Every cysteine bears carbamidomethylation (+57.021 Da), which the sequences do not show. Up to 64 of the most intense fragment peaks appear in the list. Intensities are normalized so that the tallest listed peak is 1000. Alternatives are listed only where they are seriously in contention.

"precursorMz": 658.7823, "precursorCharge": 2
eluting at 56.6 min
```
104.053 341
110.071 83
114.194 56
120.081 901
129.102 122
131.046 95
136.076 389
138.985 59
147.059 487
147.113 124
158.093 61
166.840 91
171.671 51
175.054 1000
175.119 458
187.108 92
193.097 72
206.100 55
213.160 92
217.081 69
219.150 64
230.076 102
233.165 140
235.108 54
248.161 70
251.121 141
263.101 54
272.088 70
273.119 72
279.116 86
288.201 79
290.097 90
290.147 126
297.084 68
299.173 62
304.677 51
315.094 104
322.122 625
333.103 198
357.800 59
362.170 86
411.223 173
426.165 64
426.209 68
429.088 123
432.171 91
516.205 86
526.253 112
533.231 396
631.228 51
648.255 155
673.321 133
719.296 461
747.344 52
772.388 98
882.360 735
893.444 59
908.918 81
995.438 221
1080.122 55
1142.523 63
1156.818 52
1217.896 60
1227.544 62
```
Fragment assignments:
  175.12 y1+
  290.15 y2+
  533.23 y4+
  648.26 y5+
  719.30 y6+
  882.36 y7+
  995.44 y8+
  175.05 b1+
  322.12 b2+
  158.09 y1-NH3+
  273.12 y2-NH3+
  516.21 y4-NH3+
  631.23 y5-NH3+
  147.06 a1+
  230.08 internal-DN
  235.11 internal-YA
  104.05 immonium M
  120.08 immonium F
  136.08 immonium Y
Proposed sequence: (carb)-MFLYADNEDR (99%)
Elemental formula: C56H81N15O20S
Calculated mass: 1315.5503 Da
Intensity explained: 64%
Backbone bonds with an ion: 8 of 9
Organism: Homo sapiens
Measured neutral mass: 1315.550 Da
Stretches of unproven order: N7-E8

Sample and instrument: The sample under study is from Homo sapiens. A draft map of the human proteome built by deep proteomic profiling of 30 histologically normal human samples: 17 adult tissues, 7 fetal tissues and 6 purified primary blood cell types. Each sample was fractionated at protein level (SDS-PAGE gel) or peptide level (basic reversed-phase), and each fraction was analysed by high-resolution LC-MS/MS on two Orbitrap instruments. The sample: clinical group: histologically normal; time: adult; material: CD4+ T cells; extract: basic reversed-phase peptide fractionation; method: basic reversed-phase fractionation, LTQ Orbitrap Velos; fraction: 06. Digested with trypsin. The data were collected using HCD fragmentation.